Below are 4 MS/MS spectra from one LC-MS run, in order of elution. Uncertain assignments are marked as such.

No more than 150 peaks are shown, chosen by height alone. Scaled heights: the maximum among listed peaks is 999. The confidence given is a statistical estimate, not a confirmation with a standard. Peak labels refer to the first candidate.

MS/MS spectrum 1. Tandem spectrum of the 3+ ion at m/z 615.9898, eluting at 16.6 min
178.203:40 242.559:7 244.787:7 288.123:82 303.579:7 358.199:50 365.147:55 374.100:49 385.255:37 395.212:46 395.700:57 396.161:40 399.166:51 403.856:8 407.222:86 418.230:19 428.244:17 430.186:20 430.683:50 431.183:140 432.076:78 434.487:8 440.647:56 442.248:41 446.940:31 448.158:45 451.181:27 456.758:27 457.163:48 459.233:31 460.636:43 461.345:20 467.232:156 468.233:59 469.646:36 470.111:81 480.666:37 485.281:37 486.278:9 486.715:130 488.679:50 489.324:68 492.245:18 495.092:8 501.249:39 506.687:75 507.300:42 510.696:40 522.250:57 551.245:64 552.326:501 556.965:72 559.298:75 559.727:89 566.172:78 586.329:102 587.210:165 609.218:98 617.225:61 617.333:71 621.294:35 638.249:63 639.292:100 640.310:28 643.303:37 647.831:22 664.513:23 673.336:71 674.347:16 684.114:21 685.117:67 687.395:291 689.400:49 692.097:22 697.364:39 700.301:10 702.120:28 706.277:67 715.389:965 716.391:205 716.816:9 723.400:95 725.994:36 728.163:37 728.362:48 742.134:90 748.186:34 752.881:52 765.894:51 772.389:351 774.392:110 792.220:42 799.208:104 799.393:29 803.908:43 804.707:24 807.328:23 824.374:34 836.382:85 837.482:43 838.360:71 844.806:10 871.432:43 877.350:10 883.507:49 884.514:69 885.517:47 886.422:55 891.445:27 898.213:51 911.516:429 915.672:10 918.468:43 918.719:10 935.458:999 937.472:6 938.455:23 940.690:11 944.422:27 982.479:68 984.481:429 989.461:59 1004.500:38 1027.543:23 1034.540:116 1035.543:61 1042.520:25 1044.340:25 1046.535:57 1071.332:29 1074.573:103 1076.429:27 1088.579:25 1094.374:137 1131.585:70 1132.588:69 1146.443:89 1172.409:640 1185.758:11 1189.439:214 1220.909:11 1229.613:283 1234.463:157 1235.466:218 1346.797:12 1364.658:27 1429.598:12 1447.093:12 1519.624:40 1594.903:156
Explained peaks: 485.281 = y4+, 586.329 = y5+, 772.389 = y7+, 935.458 = y8+, 1034.540 = y9+, 647.831 = y11++, 552.326 = b5+, 715.389 = b6+, 358.199 = b6++, 911.516 = b8+, 1074.573 = b9+, 1131.585 = b10+, 697.364 = y6-H2O+, 459.233 = y8-H2O++, 752.881 = y13-NH3++, 687.395 = a6+, 451.181 = YGET internal, 716.391 = b6+ M+1, 1035.543 = y9+ M+1, 1132.588 = b10+ M+1
Leading candidate: RPALNYPVYGETT[Dehydrated]QVR (confidence 60%); else RPALNYPVYGET[Dehydrated]TQVR (confidence 20%)
Positional isomers that this scan does not fully resolve.

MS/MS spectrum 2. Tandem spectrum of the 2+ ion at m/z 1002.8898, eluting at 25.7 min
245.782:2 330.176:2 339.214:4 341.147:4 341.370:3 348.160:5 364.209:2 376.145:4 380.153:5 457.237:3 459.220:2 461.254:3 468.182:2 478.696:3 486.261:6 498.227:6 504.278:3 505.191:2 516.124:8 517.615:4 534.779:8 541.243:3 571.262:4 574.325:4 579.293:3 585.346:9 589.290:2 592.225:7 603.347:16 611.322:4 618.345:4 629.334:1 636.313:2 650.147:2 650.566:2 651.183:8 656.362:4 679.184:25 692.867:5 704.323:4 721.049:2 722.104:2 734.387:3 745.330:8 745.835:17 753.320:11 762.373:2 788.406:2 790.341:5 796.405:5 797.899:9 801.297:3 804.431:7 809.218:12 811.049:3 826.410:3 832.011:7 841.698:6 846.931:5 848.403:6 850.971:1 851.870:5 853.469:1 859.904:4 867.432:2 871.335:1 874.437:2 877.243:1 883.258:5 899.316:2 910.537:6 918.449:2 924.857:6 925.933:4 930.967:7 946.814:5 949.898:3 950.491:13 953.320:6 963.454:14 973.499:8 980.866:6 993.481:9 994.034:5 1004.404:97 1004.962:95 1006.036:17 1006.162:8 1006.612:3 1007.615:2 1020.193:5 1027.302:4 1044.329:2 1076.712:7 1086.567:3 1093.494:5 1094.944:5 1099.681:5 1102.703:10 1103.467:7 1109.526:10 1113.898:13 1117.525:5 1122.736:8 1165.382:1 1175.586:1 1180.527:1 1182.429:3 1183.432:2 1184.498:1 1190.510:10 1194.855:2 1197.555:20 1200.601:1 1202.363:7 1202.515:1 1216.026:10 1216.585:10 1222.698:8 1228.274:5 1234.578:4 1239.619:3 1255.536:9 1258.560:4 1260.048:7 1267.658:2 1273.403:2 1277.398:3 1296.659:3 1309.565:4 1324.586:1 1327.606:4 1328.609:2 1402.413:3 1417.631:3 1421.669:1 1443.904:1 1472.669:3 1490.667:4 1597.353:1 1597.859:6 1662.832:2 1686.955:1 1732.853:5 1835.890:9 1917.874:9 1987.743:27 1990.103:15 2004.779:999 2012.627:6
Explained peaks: 504.278 = y4+, 603.347 = y5+, 963.454 = y8+, 1197.555 = y10+, 745.330 = y12++, 516.124 = b4+, 679.184 = b5+, 1202.363 = b9+, 1273.403 = b10+, 1402.413 = b11+, 486.261 = y4-H2O+, 585.346 = y5-H2O+, 1093.494 = y9-NH3+, 1180.527 = y10-NH3+, 1309.565 = y11-NH3+, 877.243 = b7-H2O+, 2004.779 = precursor+
Leading candidate: C[Pyro-carbamidomethyl]C[Carbamidomethyl]PDYESFC[Carbamidomethyl]AEVKDNK (confidence 35%)

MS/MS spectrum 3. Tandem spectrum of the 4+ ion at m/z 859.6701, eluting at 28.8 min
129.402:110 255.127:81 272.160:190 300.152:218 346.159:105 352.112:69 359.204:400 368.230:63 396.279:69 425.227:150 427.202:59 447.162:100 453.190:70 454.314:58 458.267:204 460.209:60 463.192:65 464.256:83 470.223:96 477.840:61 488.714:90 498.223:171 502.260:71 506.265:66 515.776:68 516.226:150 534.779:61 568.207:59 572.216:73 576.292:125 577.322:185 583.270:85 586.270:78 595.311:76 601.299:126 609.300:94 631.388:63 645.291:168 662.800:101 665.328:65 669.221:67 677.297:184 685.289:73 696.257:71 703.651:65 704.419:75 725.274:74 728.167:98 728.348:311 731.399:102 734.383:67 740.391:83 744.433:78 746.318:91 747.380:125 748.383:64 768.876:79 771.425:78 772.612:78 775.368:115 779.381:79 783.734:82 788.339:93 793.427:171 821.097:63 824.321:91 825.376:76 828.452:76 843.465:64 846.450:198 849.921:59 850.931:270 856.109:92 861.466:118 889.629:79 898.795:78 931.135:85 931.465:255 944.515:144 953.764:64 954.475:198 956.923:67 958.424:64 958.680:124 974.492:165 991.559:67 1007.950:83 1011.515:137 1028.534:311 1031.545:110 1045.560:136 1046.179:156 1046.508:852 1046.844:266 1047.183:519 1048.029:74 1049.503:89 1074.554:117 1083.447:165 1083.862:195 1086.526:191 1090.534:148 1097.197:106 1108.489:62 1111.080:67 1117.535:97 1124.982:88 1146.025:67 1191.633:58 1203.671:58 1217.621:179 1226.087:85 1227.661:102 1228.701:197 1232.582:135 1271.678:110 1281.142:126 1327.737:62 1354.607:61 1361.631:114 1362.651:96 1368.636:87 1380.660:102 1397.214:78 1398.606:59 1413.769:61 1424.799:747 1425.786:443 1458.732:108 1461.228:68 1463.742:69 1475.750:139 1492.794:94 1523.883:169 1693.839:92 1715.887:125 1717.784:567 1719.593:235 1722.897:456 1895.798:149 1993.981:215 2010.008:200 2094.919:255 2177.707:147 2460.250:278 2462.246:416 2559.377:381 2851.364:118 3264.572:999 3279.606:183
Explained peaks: 464.256 = y8++, 1028.534 = y9+, 1327.737 = y12+, 1424.799 = y13+, 1523.883 = y14+, 2010.008 = y19+, 2460.250 = y23+, 931.135 = y26+++, 1046.179 = y29+++, 300.152 = b2+, 516.226 = b4+, 746.318 = b6+, 956.923 = b17++, 1097.197 = b30+++, 1011.515 = y9-NH3+, 506.265 = y9-NH3++, 498.223 = b4-H2O+, 958.424 = b8-H2O+, 1895.798 = b17-NH3+, 1146.025 = b21-H2O++, 272.160 = a2+, 931.465 = y26+++ M+1
Leading candidate: [Carbamidomethyl]-LESEETMVLEAHDAQGDVPVTVTVHDFPGKK (confidence 25%); else LE[Carbamidomethyl]SEETMVLEAHDAQGDVPVTVTVHDFPGKK (confidence 15%)
Positional isomers that this scan does not fully resolve.

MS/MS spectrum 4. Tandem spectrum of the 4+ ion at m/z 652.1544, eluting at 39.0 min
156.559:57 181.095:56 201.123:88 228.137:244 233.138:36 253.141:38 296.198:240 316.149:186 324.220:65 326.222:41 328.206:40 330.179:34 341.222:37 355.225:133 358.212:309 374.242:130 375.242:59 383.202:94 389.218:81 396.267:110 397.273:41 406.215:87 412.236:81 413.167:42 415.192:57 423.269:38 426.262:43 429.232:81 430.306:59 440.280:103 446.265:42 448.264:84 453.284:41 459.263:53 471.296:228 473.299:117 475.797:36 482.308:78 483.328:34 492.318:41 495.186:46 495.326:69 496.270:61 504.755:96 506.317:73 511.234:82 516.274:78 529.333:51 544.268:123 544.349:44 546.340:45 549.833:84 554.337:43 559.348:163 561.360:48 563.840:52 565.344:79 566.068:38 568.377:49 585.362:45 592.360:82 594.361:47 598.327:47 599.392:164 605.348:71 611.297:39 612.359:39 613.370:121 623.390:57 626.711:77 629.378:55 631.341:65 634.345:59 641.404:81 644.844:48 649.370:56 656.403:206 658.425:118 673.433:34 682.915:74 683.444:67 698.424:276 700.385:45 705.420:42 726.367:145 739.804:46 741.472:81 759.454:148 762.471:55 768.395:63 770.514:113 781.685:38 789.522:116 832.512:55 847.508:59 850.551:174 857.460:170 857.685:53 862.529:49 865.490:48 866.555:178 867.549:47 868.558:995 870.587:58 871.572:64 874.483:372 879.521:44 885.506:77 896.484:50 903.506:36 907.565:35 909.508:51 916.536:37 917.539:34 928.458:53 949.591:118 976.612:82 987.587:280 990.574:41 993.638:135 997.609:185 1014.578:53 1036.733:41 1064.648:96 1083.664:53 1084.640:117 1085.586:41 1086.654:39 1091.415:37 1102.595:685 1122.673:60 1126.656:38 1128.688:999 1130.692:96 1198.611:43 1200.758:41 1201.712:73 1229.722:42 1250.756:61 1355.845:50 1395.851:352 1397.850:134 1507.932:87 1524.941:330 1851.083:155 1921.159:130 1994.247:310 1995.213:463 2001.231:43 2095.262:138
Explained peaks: 374.242 = y3+, 473.299 = y4+, 658.425 = y5+, 868.558 = y7+, 1128.688 = y9+, 1395.851 = y12+, 698.424 = y12++, 762.471 = y13++, 546.340 = y14+++, 1994.247 = y17+, 997.609 = y17++, 2095.262 = y18+, 1083.664 = y19++, 228.137 = b2+, 341.222 = b3+, 440.280 = b4+, 682.915 = b13++, 641.404 = y5-NH3+, 1014.578 = y8-NH3+, 423.269 = b4-NH3+, 594.361 = b6-H2O+, 1064.648 = b10-H2O+, 358.212 = PLF internal, 459.263 = TPLF internal, 471.296 = PLFL internal, 599.392 = PLFLK internal, 623.390 = PIK[Carbamidomethyl]VQ internal, 375.242 = y3+ M+1
Leading candidate: LNLVATPLFLKPGIPYPIK[Carbamidomethyl]VQVK (confidence 85%)
Monoisotopic mass: 2604.5771 Da; Bond coverage: 14 of 22; Species: Homo sapiens

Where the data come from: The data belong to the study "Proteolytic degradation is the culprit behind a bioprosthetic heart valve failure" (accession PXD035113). Source species: Homo sapiens. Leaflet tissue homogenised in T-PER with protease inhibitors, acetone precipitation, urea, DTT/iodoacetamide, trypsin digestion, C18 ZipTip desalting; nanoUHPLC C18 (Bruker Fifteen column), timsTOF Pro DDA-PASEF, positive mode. Proteolysis was carried out with trypsin.